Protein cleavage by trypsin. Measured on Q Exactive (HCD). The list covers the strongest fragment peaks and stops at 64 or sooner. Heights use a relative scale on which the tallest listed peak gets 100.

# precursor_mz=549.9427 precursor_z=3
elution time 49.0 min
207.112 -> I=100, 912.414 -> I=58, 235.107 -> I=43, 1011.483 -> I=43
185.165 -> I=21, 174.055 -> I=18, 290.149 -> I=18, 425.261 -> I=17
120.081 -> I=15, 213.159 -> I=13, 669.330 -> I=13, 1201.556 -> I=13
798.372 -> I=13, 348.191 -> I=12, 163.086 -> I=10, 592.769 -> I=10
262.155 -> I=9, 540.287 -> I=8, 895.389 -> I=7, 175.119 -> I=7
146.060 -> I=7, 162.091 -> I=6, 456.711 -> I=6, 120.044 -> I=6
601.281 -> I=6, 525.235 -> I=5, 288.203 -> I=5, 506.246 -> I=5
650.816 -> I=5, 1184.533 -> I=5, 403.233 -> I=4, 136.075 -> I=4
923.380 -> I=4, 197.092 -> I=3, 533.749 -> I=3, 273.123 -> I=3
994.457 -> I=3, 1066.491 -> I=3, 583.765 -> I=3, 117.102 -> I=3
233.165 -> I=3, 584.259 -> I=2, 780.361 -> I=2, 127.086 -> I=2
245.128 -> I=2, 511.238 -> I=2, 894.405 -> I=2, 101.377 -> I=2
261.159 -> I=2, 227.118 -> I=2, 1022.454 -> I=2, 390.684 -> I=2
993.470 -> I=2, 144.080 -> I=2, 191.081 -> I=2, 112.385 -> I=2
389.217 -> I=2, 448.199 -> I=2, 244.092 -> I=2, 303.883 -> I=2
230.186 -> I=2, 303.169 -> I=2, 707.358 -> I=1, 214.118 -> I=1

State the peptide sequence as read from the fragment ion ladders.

The precursor, m/z 549.9427 with charge state 3+, has neutral mass 1646.806 Da.

Take water plus a proton (19.018) as the start and read the y series from the C-terminus:
y1 175.119: +156.101 = R
y2 288.203: +113.084 = L/I
y3 425.261: +137.058 = H
y4 540.287: +115.026 = D
y5 669.330: +129.043 = E
y6 798.372: +129.042 = E
y7 912.414: +114.042 = N
y8 1011.483: +99.069 = V
y9 1201.556: +190.073 = W(+3.99)
From: last y ion; to: whole peptide (MH+); difference: 446.26 = unidentified residues

The b series goes from the N-terminus, and its starting value is a proton (1.007):
b2 235.107: +234.100 = perhaps A + Y, or F + S, or H + P (order unknown)
b3 348.191: +113.084 = L/I

Between the cleavages of b 348.191 and y 1201.556, by the precursor mass: 99.07 = V

The steps fix {234.100}LVW(kyn)VNEEDHLR, where a mass stands for residues that they leave open. L = Leu or Ile.

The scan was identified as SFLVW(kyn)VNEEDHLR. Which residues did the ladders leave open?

234.100 = SF (calculated 234.100)
Total: 1646.805 Da calculated, 1646.806 Da from the precursor.

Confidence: 90%
Peak annotations:
175.119: y1 +R
288.203: y2 +L
425.261: y3 +H
540.287: y4 +D
669.330: y5 +E
798.372: y6 +E
912.414: y7 +N
456.711: y7²⁺
1011.483: y8 +V
506.246: y8²⁺
1201.556: y9 +W(kyn)
601.281: y9²⁺
650.816: y10²⁺ +V
707.358: y11²⁺ +L
235.107: b2 +SF
348.191: b3 +L
780.361: y6-H2O
390.684: y6-H2O²⁺
894.405: y7-H2O
895.389: y7-NH3
448.199: y7-NH3²⁺
993.470: y8-H2O
994.457: y8-NH3
1184.533: y9-NH3
592.769: y9-NH3²⁺
207.112: a2
185.165: int LV-CO
213.159: int LV
214.118: int VN
233.165: int FL-CO
244.092: int NE
261.159: int FL
262.155: int VW(kyn)-CO
290.149: int VW(kyn)
389.217: int VW(kyn)V
403.233: int LVW(kyn)
120.081: imm. F